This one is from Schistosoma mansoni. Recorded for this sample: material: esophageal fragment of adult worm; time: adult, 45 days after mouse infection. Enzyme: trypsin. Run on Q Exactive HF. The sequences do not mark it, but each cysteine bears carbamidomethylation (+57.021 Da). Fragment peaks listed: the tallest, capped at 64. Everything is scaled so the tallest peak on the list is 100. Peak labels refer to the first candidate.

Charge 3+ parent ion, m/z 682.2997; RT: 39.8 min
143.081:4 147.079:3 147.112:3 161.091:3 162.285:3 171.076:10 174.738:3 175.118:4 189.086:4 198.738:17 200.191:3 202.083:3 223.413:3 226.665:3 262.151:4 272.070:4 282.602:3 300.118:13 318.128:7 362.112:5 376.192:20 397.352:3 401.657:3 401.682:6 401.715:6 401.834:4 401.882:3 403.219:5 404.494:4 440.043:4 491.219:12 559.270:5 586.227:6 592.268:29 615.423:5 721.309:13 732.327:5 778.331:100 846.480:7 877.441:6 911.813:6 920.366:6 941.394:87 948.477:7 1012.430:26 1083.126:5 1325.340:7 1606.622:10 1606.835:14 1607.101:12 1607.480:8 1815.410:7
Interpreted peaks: y1 (175.118), y2 (262.151), y3 (376.192), y4 (491.219), y5 (592.268), y6 (721.309), y7 (778.331), y8 (941.394), y9 (1012.430), b2 (189.086), b3 (318.128), b5 (559.270), b8 (920.366), b2-H2O (171.076), b3-H2O (300.118), a2 (161.091), int(SN) (202.083), int(CSN) (362.112)
Hits:
1. STEIQCSNLAYGETDNSR - 99%
Theoretical neutral mass: 2043.8804 Da
Precursor mass error: -1.5 ppm
Explained intensity: 65%
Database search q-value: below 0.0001
Precursor neutral mass: 2043.877 Da